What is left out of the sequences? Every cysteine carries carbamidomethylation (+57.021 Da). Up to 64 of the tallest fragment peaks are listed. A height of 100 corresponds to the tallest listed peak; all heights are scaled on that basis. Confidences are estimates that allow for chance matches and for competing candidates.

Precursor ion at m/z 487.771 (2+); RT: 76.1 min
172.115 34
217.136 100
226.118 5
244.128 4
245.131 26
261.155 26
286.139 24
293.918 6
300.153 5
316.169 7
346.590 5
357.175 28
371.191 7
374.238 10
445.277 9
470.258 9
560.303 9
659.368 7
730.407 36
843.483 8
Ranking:
#1 MLAVDAINK (very high)
PTMs: none; Elemental formula: C42H75N11O13S; Bond coverage: 7 of 8; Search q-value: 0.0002; Observed mass: 973.527 Da; Residues the ladder does not order: N8-K9
Peaks accounted for: 217.136 (a2) | 244.128 (y2-17) | 245.131 (b2) | 261.155 (y2) | 286.139 (int(AVD)) | 300.153 (int(DAI)) | 316.169 (b3) | 357.175 (int(AVDA)) | 374.238 (y3) | 445.277 (y4) | 560.303 (y5) | 659.368 (y6) | 730.407 (y7) | 843.483 (y8)

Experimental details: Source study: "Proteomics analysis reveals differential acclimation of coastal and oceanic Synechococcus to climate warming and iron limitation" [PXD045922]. Sample conditions: organism: Synechococcus sp; material: cells; medium: Aquil synthetic seawater. Proteolytic enzyme: trypsin. The mass spectrometer used for acquisition was Q Exactive.